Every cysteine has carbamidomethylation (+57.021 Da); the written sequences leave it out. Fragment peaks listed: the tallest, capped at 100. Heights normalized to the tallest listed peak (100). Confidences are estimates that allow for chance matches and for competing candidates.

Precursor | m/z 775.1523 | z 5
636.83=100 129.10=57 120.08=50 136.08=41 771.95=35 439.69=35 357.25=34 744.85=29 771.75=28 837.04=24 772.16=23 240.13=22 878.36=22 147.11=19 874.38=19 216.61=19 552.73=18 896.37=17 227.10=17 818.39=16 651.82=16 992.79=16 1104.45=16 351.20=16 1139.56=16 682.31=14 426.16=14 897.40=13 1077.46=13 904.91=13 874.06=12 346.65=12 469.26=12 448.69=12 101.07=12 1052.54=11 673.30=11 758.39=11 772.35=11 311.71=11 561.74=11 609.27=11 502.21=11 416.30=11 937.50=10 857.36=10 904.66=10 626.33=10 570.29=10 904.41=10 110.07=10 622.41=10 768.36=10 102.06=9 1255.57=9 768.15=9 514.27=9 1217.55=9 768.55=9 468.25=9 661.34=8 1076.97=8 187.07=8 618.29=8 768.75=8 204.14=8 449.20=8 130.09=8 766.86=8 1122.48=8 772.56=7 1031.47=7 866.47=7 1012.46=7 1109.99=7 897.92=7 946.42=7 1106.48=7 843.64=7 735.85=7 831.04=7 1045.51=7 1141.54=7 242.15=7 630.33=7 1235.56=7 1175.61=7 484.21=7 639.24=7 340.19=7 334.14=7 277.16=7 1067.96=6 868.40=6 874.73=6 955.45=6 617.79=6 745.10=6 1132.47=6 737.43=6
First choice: EKEDAHADPEIQPMKEDDGTFGEYSDAEDHKPLK (prob. 99%)
Modified residues: none
Calculated monoisotopic mass: 3870.7167 Da
Precursor error: +2.2 ppm
Backbone bonds with an ion: 19 of 33
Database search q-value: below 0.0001
Protein: Neuronal cell adhesion molecule (NRCAM, Q92823)
Location: 1202-1235
What each peak is: 147.11 (y1); 357.25 (y3); 622.41 (y5); 311.71 (y5++); 737.43 (y6); 866.47 (y7); 937.50 (y8); 469.26 (y8++); 1052.54 (y9); 1139.56 (y10); 570.29 (y10++); 651.82 (y11++); 744.85 (y13++); 818.39 (y14++); 897.40 (y16++); 1012.46 (y18++); 1076.97 (y19++); 837.04 (y22+++); 992.79 (y26+++); 502.21 (b4); 896.37 (b8); 448.69 (b8++); 1122.48 (b10); 561.74 (b10++); 1235.56 (b11); 618.29 (b11++); 682.31 (b12++); 857.36 (b23+++); 129.10 (y1-H2O); 130.09 (y1-NH3); 735.85 (y13-H2O++); 946.42 (y17-NH3++); 1067.96 (y19-H2O++); 240.13 (b2-H2O); 484.21 (b4-H2O); 346.65 (b6-H2O++); 878.36 (b8-H2O); 439.69 (b8-H2O++); 1104.45 (b10-H2O); 552.73 (b10-H2O++); 1217.55 (b11-H2O); 609.27 (b11-H2O++); 673.30 (b12-H2O++); 1109.99 (b20-H2O++); 102.06 (a1); 771.75 (precursor-NH3^5); 187.07 (int. DA); 227.10 (int. PE); 242.15 (int. IQ); 334.14 (int. FGE); 340.19 (int. PEI); 468.25 (int. PEIQ); 101.07 (immonium Q); 110.07 (immonium H); 120.08 (immonium F); 136.08 (immonium Y); 771.95 (precursor-NH3^5 13C); 772.16 (precursor-NH3^5 13C2); 772.35 (precursor-NH3^5 13C3); 1077.46 (y19++ 13C)

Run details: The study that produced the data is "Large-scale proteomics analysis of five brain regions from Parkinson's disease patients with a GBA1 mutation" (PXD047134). Taxon: Homo sapiens. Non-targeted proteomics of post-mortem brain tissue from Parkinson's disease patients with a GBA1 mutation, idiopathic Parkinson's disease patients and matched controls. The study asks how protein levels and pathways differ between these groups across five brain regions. Sample details: material: brain tissue; clinical group: idiopathic Parkinson's disease. Digestion of the proteins employed trypsin. Acquired on Q Exactive HF with HCD.